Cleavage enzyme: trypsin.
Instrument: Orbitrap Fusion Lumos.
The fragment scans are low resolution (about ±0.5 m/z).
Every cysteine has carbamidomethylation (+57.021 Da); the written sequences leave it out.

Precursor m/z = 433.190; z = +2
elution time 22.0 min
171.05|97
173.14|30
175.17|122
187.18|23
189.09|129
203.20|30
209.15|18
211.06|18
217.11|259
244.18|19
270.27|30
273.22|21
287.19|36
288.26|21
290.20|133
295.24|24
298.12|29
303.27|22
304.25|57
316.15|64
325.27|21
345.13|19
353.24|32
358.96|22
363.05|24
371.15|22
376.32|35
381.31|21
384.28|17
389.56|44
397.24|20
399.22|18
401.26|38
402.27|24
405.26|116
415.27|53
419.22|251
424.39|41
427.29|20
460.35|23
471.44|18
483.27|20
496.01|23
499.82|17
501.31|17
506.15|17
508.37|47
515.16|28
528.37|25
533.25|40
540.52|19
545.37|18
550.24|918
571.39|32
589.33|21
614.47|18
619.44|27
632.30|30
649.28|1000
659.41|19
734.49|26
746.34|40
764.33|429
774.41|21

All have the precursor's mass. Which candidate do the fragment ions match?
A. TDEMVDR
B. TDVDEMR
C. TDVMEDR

Option C. Ion matches (b and y): 7 for A, 7 for B and 9 for C.

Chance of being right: 0.99
Explained peaks:
175.17 → y1
290.20 → y2
419.22 → y3
550.24 → y4
649.28 → y5
764.33 → y6
217.11 → b2
316.15 → b3
273.22 → y2-NH3
401.26 → y3-H2O
533.25 → y4-NH3
632.30 → y5-NH3
746.34 → y6-H2O
298.12 → b3-H2O
189.09 → a2